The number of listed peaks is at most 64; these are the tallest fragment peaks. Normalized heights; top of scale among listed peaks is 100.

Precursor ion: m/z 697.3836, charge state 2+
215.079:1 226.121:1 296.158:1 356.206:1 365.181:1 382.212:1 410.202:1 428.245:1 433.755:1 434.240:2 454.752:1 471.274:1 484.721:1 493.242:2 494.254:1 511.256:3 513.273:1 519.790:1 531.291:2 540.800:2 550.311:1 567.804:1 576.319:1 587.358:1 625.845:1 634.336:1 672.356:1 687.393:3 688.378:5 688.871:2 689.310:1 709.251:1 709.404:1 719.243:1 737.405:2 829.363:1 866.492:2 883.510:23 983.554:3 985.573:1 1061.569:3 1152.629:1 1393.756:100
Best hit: unidentified
Measured neutral mass: 1392.753 Da

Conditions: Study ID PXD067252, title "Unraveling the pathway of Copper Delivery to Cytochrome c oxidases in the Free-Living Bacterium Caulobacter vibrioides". Sample: Caulobacter vibrioides NA1000. Sample details: strain: NA1000; material: whole cells. The peptides come from proteins digested with trypsin. The instrument used was timsTOF Pro.